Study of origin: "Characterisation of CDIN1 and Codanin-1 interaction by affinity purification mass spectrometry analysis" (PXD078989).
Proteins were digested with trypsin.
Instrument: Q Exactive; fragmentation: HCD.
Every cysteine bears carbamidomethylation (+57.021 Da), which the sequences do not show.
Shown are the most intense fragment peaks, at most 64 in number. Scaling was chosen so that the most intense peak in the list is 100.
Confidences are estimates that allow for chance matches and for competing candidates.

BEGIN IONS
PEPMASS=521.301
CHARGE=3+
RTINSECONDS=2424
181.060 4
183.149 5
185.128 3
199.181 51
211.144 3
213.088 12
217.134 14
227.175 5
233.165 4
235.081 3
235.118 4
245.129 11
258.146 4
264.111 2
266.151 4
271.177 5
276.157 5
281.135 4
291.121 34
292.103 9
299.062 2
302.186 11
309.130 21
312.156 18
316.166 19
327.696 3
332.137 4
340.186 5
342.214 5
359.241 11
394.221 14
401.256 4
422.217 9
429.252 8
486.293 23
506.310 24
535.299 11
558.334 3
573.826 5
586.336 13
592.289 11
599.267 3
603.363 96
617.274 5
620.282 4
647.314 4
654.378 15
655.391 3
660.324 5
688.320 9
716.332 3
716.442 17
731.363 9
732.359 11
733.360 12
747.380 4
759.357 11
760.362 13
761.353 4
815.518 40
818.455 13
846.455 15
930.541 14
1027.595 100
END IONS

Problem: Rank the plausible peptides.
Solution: LIGNHPDVLPFALR
Probability correct: 0.99

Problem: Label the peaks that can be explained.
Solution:
y3+: 359.241
y4+: 506.310
y5+: 603.363
y5++: 302.186
y6+: 716.442
y7+: 815.518
y8+: 930.541
y9+: 1027.595
b2+: 227.175
b5+: 535.299
b7+: 747.380
b8+: 846.455
y2-NH3+: 271.177
y3-NH3+: 342.214
y5-NH3+: 586.336
y10-H2O++: 573.826
a2+: 199.181
a8+: 818.455
internal LP-CO: 183.149
internal AL: 185.128
internal LP: 211.144
internal PD: 213.088
internal PF-CO: 217.134
internal HP: 235.118
internal PF: 245.129
internal GNH: 309.130
internal PDV: 312.156
internal PFA: 316.166
internal IGNH: 422.217
internal LPFA: 429.252

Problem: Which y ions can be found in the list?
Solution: y3, y4, y5, y6, y7, y8 and y9.

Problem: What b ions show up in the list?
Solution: b2, b5, b7 and b8.

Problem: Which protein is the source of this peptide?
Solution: Midasin (MDN1, Q9NU22), residues 101 to 114.

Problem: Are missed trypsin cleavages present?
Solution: Zero missed sites.